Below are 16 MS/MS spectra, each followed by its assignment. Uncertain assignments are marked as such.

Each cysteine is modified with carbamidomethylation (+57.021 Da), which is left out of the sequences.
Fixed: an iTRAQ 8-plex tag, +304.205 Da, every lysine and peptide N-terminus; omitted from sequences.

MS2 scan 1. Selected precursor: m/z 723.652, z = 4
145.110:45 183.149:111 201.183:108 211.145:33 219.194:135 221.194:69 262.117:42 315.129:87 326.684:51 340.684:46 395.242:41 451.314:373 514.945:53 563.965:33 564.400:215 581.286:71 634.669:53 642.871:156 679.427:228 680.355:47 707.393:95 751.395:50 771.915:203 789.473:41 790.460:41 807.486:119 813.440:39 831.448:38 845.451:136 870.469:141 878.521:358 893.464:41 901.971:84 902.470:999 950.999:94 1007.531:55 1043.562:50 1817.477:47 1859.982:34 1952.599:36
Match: M(+15.99)EVATKEEFNPIAQDIK
Certainty: high
Could also be: none
Matched peaks: 183.149: internal PI-28, 211.145: internal PI, 262.117: internal FN, 315.129: internal AQD, 395.242: y4-18(2+), 451.314: y1, 564.400: y2, 581.286: b2, 642.871: b6(2+), 679.427: y3, 680.355: b3, 707.393: b7(2+), 751.395: b4, 771.915: b8(2+), 789.473: y4-18, 790.460: y4-17, 807.486: y4, 845.451: b9(2+), 878.521: y5, 893.464: b10-18(2+), 902.470: b10(2+), 950.999: b11(2+), 1007.531: b12(2+)

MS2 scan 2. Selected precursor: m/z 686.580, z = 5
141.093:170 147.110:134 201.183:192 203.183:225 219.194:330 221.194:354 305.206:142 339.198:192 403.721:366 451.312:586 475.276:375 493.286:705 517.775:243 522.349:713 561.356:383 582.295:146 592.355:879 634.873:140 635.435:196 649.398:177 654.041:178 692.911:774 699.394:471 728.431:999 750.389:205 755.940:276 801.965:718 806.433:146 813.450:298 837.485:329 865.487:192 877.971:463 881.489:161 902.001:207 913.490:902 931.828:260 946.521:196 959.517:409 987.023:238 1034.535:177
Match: STVPKM(+15.99)ELDEAFASKDDIAK picked at isotope +1
Certainty: high
Could also be: none
Matched peaks: 305.206: cleaved tag, 451.312: y1, 475.276: b2-18, 493.286: b2, 522.349: y2, 561.356: b5(2+), 592.355: b3, 634.873: b6(2+), 635.435: y3, 649.398: y6(2+), 692.911: y7(2+), 699.394: b7(2+), 728.431: y8(2+), 750.389: internal SKDD, 755.940: b8(2+), 801.965: y9(2+), 806.433: internal PKM(+15.99)E, 813.450: b9(2+), 837.485: y10(2+), 865.487: y5, 877.971: b10(2+), 902.001: y11(2+), 913.490: b11(2+), 931.828: b17(3+), 959.517: y12(2+), 987.023: b12(2+), 1034.535: internal PKM(+15.99)ELD

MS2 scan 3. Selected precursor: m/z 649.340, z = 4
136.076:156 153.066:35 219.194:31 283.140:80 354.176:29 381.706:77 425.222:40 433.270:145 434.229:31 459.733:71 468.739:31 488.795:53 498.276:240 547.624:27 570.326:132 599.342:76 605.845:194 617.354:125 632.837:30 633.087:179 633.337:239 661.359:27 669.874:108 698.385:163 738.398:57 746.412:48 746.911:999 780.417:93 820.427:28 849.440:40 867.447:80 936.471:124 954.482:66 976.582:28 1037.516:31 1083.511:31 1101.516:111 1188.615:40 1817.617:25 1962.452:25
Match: GAPSYSSM(+15.99)PGQAYAGSGPRK picked at isotope +1
Certainty: high
Could also be: none
Matched peaks: 136.076: immonium Y, 283.140: internal PGQ, 354.176: internal PGQA, 433.270: b2, 488.795: y7(2+), 498.276: y12(3+), 570.326: y8(2+), 599.342: b4-18, 605.845: y9(2+), 617.354: b4, 633.087: prec-64(4+), 633.337: prec-64(4+)+i, 661.359: y10-17(2+), 669.874: y10(2+), 698.385: y11(2+), 738.398: y12-17(2+), 746.911: y12(2+), 780.417: b5, 820.427: y13(2+), 849.440: b6-18, 867.447: b6, 936.471: b7-18, 954.482: b7, 976.582: y7, 1037.516: b8-64, 1083.511: b8-18, 1101.516: b8

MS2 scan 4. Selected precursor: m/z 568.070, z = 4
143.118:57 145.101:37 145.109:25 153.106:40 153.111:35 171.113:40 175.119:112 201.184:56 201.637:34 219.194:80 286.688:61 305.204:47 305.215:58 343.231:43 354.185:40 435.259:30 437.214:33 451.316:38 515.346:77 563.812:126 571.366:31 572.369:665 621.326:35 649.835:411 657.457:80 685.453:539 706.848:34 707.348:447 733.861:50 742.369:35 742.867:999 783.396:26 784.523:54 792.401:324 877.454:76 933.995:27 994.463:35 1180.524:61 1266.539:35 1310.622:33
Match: PLGLVADGDQEKFDR picked at isotope +1
Certainty: high
Could also be: none
Matched peaks: 143.118: internal LG-28, 171.113: internal LG, 175.119: y1, 305.215: cleaved tag, 435.259: y4(2+), 437.214: y3, 515.346: b2, 563.812: y6(2+), 572.369: b3, 621.326: y7(2+), 649.835: y8(2+), 657.457: a4, 685.453: b4, 707.348: y9(2+), 733.861: y10-18(2+), 742.867: y10(2+), 783.396: y11-18(2+), 784.523: b5, 792.401: y11(2+), 877.454: y13(2+), 933.995: y14(2+)

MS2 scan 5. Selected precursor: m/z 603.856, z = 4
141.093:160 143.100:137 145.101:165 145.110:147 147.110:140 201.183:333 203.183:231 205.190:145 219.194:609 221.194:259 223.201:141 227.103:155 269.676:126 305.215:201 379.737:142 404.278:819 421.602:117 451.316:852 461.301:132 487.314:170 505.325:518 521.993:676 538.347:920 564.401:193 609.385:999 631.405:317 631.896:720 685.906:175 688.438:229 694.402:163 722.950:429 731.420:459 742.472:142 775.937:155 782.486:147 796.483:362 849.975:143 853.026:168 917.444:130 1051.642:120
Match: VTPEVKLS(+79.97)FLASK picked at isotope +1
Certainty: high
Could also be: none
Matched peaks: 227.103: internal PE, 269.676: y2(2+), 305.215: cleaved tag, 404.278: b1, 451.316: y1, 487.314: b2-18, 505.325: b2, 538.347: y2, 609.385: y3, 631.896: b6(2+), 688.438: b7(2+), 722.950: b8-98(2+), 731.420: b4, 742.472: y8-98(2+), 796.483: b9-98(2+), 853.026: b10-98(2+), 1051.642: y7-98

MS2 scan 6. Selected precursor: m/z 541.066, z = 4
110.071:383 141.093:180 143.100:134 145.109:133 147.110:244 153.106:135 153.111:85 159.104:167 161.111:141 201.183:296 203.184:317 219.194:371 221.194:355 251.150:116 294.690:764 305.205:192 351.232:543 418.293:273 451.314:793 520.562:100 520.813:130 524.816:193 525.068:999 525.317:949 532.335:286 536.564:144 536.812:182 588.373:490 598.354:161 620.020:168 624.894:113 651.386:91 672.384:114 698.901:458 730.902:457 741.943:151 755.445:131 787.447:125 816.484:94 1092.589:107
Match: LNM(+15.99)SFKDLHK
Certainty: high
Could also be: none
Matched peaks: 110.071: immonium H, 251.150: internal LH, 294.690: y2(2+), 351.232: y3(2+), 418.293: b1, 451.314: y1, 525.068: prec-64(4+), 525.317: prec-64(4+)+i, 532.335: b2, 536.564: prec-18(4+), 536.812: prec-17(4+), 588.373: y2, 624.894: y5(2+), 730.902: b7(2+), 741.943: y7(2+), 787.447: b8(2+), 816.484: y4

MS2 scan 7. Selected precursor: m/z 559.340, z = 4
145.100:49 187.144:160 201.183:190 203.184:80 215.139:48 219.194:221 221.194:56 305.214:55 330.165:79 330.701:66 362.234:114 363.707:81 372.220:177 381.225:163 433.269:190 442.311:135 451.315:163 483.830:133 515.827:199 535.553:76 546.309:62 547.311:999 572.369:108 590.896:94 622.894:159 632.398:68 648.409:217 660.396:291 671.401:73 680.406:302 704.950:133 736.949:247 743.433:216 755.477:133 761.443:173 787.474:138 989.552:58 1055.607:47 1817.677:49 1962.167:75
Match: GANITLDTIM(+15.99)KK picked at isotope +1
Certainty: high
Could also be: none
Matched peaks: 187.144: internal IT-28, 215.139: internal IT, 305.214: cleaved tag, 330.165: internal TLD, 362.234: b1, 433.269: b2, 442.311: y2(2+), 451.315: y1, 483.830: y3-64(2+), 515.827: y3(2+), 547.311: b3, 572.369: y4(2+), 590.896: y5-64(2+), 622.894: y5(2+), 632.398: a4, 648.409: y6-64(2+), 660.396: b4, 671.401: y6-18(2+), 680.406: y6(2+), 704.950: y7-64(2+), 736.949: y7(2+), 743.433: b5-18, 755.477: y8-64(2+), 761.443: b5, 787.474: y8(2+), 989.552: b7

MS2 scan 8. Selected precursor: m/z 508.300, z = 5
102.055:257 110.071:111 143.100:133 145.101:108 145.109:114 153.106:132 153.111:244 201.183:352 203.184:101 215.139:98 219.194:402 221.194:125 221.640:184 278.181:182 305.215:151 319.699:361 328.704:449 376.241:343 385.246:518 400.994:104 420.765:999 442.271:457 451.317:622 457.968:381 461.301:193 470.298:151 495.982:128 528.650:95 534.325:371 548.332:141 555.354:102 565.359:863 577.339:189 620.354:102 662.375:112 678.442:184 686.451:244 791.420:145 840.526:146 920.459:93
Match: HITLAVKNDEELNK picked at isotope +1
Certainty: medium
Could also be: HITLAVKN(+0.98)DEELNK (very low)
The 1 Da shift has two readings: isotope or deamidation.
Matched peaks, assuming the first: 102.055: immonium E, 110.071: immonium H, 215.139: internal IT, 221.640: b1(2+), 278.181: b2(2+), 305.215: cleaved tag, 319.699: b3-18(2+), 328.704: b3(2+), 376.241: b4-18(2+), 385.246: b4(2+), 420.765: b5(2+), 442.271: b1, 451.317: y1, 457.968: b7(3+), 470.298: b6(2+), 495.982: b8(3+), 534.325: b9(3+), 548.332: y2-17, 555.354: b2, 565.359: y2, 577.339: b10(3+), 620.354: b11(3+), 662.375: internal KND, 678.442: y3, 686.451: b7(2+), 791.420: internal KNDE, 840.526: b5

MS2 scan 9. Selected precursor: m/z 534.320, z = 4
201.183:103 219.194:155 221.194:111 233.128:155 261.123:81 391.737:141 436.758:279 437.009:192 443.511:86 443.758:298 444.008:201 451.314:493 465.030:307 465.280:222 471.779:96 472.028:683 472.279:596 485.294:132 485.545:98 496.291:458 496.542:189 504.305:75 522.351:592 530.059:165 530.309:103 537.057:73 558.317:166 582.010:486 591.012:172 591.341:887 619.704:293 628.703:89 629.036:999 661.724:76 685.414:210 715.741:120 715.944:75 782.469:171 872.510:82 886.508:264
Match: no confident match

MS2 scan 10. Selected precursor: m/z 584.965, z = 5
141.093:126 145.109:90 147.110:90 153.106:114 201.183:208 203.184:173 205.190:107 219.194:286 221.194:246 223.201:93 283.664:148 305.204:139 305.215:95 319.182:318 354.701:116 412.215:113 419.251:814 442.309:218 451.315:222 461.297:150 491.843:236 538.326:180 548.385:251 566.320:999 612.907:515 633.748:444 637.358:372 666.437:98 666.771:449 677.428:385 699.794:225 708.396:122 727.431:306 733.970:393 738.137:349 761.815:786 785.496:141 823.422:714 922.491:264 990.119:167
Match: NFAADVVKLEEIVKK picked at isotope +1
Certainty: high
Could also be: none
Matched peaks: 305.215: cleaved tag, 419.251: b1, 442.309: y2(2+), 451.315: y1, 491.843: y3(2+), 538.326: a2, 548.385: y4(2+), 566.320: b2, 612.907: y5(2+), 633.748: y8(3+), 637.358: b3, 666.771: y9(3+), 677.428: y6(2+), 699.794: y10(3+), 708.396: b4, 727.431: b8(2+), 733.970: y7(2+), 738.137: y11(3+), 761.815: y12(3+), 785.496: y13(3+), 823.422: b5, 922.491: b6

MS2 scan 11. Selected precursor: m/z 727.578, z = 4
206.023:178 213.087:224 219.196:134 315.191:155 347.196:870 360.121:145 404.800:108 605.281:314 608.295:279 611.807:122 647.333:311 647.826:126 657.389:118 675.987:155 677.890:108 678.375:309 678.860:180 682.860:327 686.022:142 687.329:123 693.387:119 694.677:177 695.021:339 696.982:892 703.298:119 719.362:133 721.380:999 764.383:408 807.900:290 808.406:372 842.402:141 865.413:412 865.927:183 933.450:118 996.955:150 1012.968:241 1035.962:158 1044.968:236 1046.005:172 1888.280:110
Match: unassigned

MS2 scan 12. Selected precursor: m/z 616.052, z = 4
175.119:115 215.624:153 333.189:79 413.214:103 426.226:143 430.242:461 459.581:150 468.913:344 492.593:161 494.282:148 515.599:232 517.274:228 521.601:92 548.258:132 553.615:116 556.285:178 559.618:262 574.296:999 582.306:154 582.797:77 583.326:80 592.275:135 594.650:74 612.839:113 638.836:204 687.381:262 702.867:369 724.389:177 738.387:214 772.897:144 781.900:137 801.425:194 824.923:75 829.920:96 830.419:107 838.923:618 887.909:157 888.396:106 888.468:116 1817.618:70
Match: RPSRADGYS(+79.97)QASNLGSPSAR
Certainty: high
Could also be: none
Matched peaks: 175.119: y1, 215.624: y4(2+), 333.189: y3, 413.214: y4-17, 430.242: y4, 494.282: b6(2+), 517.274: y5, 556.285: y6-18, 574.296: y6, 592.275: b13(3+), 638.836: b9-98(2+), 687.381: y7, 702.867: b10-98(2+), 738.387: b11-98(2+), 781.900: b12-98(2+), 801.425: y8, 838.923: b13-98(2+), 887.909: b13(2+), 888.396: b13(2+)+i

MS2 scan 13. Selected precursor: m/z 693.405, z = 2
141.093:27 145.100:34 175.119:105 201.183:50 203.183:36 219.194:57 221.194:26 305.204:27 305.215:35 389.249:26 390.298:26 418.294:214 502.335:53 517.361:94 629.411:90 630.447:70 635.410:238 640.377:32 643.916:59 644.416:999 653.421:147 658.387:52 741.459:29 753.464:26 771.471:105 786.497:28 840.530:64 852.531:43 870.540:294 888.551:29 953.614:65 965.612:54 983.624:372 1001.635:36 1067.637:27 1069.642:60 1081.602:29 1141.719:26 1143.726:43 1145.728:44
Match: IVLSS(+79.97)LTLR
Certainty: low
Could also be: IVLS(+79.97)SLTLR (very low)
Same sequence; the site is what is uncertain.
Matched peaks, assuming the first: 175.119: y1, 305.215: cleaved tag, 389.249: y3, 390.298: a1, 418.294: b1, 502.335: y4, 517.361: b2, 630.447: b3, 644.416: prec-98(2+), 658.387: y6-98, 771.471: y7-98, 786.497: b5-98, 870.540: y8-98

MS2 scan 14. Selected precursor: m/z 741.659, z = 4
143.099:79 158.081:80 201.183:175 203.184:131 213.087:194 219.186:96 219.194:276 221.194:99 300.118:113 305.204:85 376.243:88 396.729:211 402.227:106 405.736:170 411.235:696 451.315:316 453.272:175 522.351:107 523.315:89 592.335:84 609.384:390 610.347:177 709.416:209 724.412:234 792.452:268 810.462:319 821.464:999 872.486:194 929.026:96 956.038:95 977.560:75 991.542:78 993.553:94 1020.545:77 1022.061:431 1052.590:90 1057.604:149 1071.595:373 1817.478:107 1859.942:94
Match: AFSVTIEDGSKLEGVPDSAK picked at isotope +1
Certainty: high
Could also be: none
Matched peaks: 213.087: internal PD, 300.118: internal PDS, 402.227: y5-18(2+), 411.235: y5(2+), 451.315: y1, 522.351: y2, 523.315: b2, 592.335: b3-18, 609.384: y3, 610.347: b3, 709.416: b4, 724.412: y4, 792.452: b5-18, 810.462: b5, 821.464: y5, 872.486: b11(2+), 929.026: b12(2+), 956.038: y13(2+), 977.560: y7, 993.553: b13(2+), 1020.545: y14(2+), 1022.061: b14(2+), 1052.590: b7, 1071.595: b15(2+)

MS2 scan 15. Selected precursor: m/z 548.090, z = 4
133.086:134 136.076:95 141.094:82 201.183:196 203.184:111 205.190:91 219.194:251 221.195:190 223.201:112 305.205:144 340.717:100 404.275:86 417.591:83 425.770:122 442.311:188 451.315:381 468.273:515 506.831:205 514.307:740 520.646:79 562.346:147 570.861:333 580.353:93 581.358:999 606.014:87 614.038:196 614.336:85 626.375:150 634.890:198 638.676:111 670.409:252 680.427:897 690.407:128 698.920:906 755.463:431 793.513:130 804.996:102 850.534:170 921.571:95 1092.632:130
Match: YIVLGAQQEKK
Certainty: high
Could also be: none
Matched peaks: 136.076: immonium Y, 442.311: y2(2+), 451.315: y1, 468.273: b1, 506.831: y3(2+), 562.346: y4-17(2+), 570.861: y4(2+), 581.358: b2, 626.375: y5-17(2+), 634.890: y5(2+), 670.409: y6(2+), 680.427: b3, 690.407: y7-17(2+), 698.920: y7(2+), 755.463: y8(2+), 793.513: b4, 804.996: y9(2+), 850.534: b5, 921.571: b6

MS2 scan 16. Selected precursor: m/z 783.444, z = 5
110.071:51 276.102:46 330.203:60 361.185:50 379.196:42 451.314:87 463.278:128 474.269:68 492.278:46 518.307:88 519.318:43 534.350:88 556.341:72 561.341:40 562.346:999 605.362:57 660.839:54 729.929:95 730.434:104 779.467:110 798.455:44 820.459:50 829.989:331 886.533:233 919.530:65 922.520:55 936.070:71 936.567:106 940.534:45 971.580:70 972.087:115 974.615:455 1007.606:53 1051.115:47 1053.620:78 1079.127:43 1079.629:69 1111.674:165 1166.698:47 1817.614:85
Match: no reliable match

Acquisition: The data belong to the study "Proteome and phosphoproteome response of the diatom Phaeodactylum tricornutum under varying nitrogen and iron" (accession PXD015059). The sample analysed here came from Phaeodactylum tricornutum. The mass spectrometer used for acquisition was LTQ Orbitrap Velos.